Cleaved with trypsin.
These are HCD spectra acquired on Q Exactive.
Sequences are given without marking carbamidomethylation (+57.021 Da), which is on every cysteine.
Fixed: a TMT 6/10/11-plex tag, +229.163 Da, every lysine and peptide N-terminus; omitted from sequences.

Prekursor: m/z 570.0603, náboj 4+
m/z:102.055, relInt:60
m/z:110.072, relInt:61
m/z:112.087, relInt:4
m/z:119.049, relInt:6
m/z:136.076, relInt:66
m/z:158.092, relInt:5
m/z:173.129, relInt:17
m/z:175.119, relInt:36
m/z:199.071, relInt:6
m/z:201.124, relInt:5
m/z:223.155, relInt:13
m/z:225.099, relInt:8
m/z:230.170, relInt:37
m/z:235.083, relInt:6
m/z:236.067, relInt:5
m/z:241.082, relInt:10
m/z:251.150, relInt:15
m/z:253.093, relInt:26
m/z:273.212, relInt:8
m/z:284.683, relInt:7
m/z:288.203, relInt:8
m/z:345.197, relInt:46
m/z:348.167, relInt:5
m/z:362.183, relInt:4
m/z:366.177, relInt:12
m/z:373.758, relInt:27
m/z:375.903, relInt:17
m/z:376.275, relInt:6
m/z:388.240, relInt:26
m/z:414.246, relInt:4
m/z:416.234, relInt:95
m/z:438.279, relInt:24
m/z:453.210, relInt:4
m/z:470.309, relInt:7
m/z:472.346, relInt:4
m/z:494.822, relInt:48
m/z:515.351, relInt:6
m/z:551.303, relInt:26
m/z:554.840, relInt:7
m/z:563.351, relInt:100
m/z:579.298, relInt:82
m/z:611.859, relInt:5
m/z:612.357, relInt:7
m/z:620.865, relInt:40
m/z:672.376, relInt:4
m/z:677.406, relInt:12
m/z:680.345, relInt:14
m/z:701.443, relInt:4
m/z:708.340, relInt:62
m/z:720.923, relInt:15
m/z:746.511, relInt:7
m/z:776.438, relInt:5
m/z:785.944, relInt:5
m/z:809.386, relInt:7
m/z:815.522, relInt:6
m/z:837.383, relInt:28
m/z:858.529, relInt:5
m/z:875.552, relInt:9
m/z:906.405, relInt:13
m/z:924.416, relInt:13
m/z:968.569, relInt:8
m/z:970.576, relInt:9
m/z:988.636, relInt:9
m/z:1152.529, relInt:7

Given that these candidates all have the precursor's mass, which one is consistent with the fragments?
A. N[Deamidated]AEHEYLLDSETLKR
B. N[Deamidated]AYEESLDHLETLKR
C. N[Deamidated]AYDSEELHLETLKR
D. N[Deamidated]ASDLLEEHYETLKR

Choose B, N[Deamidated]AYEESLDHLETLKR. Matching the b and y ions to the spectrum gives 7 for A, 20 for B, 13 for C and 7 for D.

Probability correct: 99%
Peak identities: 102.055 [imm(E)] | 110.072 [imm(H)] | 112.087 [imm(R-17)] | 136.076 [imm(Y)] | 158.092 [y1-17] | 173.129 [SL-28 internal] | 175.119 [y1] | 201.124 [SL internal] | 223.155 [HL-28 internal] | 225.099 [DH-28 internal] | 230.170 [cleaved tag] | 251.150 [HL internal] | 253.093 [DH internal] | 345.197 [b1] | 366.177 [LDH internal] | 373.758 [y4^2+] | 375.903 [y7^3+] | 388.240 [a2] | 414.246 [y8^3+] | 416.234 [b2] | 438.279 [y5^2+] | 453.210 [SLDH internal] | 494.822 [y6^2+] | 515.351 [y2-17] | 551.303 [a3] | 554.840 [y7-17^2+] | 563.351 [y7^2+] | 579.298 [b3] | 611.859 [y8-18^2+] | 612.357 [y8-17^2+] | 620.865 [y8^2+] | 677.406 [y9^2+] | 680.345 [a4] | 701.443 [ETLK internal] | 708.340 [b4] | 720.923 [y10^2+] | 746.511 [y4] | 776.438 [y11-18^2+] | 809.386 [a5] | 837.383 [b5] | 858.529 [y5-17] | 875.552 [y5] | 906.405 [b6-18] | 924.416 [b6] | 988.636 [y6] | 1152.529 [b8]